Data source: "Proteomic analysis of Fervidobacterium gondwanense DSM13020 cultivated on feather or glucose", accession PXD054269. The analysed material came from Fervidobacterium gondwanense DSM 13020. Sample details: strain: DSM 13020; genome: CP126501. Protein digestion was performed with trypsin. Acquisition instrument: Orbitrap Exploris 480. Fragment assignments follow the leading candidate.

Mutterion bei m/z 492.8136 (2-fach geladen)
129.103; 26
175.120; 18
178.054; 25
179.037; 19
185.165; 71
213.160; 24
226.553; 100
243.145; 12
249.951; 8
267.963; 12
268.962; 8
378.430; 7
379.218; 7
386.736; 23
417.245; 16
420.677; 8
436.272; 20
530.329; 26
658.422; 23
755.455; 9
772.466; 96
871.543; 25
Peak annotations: y1 (175.12) | y3 (417.25) | y4 (530.33) | y5 (658.42) | y6 (772.47) | y6(2+) (386.74) | y7 (871.54) | y7(2+) (436.27) | b2 (213.16) | a2 (185.17) | int NK (243.15)
Best match: IVNKLLER
Conf.: 99%
Mods: none; Elemental formula: C44H81N13O12; Theoretical neutral mass: 983.6128 Da; Precursor mass error: -0.1 ppm; Backbone bonds with an ion: 6 of 7; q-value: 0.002; Protein: Probable 2,3-bisphosphoglycerate-independent phosphoglycerate mutase (apgM, A0A1M7T5P0); Measured neutral mass: 983.613 Da